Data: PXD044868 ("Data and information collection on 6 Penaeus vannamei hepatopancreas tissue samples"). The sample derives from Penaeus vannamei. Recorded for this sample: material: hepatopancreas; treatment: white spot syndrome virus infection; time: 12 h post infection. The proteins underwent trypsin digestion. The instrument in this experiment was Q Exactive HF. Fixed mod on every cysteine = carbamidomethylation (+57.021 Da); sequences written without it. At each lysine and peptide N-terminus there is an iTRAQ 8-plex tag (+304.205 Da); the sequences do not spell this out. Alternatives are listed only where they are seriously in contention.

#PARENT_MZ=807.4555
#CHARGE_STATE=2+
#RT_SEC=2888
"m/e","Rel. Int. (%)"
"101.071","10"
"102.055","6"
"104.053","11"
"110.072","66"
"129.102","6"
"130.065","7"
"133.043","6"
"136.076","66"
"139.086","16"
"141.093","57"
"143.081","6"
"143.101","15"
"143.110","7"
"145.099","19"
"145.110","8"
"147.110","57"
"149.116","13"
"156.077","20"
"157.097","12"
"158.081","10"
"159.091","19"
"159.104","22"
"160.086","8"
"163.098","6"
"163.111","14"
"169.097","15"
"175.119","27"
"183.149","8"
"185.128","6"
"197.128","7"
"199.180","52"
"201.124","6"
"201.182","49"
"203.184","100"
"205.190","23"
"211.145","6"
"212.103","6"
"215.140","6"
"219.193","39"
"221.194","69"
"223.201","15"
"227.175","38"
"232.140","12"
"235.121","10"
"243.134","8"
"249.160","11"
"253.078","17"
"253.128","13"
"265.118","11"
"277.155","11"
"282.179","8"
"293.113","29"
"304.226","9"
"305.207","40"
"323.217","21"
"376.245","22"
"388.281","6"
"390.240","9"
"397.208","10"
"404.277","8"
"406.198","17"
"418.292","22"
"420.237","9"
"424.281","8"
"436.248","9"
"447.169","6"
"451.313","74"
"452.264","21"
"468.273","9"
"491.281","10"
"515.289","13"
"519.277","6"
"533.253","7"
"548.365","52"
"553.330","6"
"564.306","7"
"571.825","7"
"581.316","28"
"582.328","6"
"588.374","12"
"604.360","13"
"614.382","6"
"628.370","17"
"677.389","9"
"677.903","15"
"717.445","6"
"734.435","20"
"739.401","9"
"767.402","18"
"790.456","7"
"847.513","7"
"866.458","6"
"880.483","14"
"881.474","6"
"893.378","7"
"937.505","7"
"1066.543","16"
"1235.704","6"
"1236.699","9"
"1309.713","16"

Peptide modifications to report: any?
No modifications to list.

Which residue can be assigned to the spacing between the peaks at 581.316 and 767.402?
The gap amounts to 186.086; the matching residue is tryptophan (W) at residue mass 186.079.

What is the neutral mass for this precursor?
Result 1612.896 Da; calc: (m/z − 1.00728) × 2.

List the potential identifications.
FEWLGEPK
Match confidence: 0.99
Other contenders: none

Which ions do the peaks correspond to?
{"451.313": "y(1)", "548.365": "y(2)", "734.435": "y(4)", "847.513": "y(5)", "581.316": "b(2)", "767.402": "b(3)", "880.483": "b(4)", "937.505": "b(5)", "1066.543": "b(6)", "424.281": "a(1)", "553.330": "a(2)", "739.401": "a(3)", "102.055": "immonium E", "159.091": "immonium W"}

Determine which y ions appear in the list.
y1, y2, y4 and y5.

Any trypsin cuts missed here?
None.

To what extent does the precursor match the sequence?
That is an error of -6.8 ppm, since the calculated m/z is 807.4610.